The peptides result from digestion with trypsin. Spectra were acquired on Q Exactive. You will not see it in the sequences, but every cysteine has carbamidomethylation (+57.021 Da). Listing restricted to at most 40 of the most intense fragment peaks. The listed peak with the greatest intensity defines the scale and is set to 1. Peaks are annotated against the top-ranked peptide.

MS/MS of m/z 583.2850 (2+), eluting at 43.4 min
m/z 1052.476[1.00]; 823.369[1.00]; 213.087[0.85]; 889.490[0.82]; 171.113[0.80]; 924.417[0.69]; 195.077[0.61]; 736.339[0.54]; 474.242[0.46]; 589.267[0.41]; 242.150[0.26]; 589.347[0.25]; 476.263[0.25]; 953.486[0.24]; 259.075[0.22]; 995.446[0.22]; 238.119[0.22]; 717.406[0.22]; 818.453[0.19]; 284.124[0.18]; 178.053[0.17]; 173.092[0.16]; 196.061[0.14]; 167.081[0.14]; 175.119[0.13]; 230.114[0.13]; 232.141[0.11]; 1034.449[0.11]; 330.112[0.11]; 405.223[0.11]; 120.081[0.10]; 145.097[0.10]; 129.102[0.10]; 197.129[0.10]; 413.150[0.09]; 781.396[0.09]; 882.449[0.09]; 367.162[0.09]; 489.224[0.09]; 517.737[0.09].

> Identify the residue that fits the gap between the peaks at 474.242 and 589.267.
The two peaks differ by 115.025; this matches aspartate (D), residue mass 115.027.

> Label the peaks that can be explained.
y10	1052.476
y7	823.369
b2	171.113
y8	924.417
y6	736.339
y4	474.242
y5	589.267
b3	242.150
y9	995.446
int. AT	173.092
y1	175.119
int. GAT	230.114
y2	232.141
immonium F	120.081
int. AT-CO	145.097
y9-H2O++	489.224
y10-H2O++	517.737

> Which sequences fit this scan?
IGATSFDNQGR 99%

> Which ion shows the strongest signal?
The peak at m/z 1052.476 is assigned to y10, which represents the last 10 residues (GATSFDNQGR), charge 1+.

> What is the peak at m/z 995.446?
You are looking at y9 at m/z 995.446, which corresponds to the last 9 residues (ATSFDNQGR), charge 1+.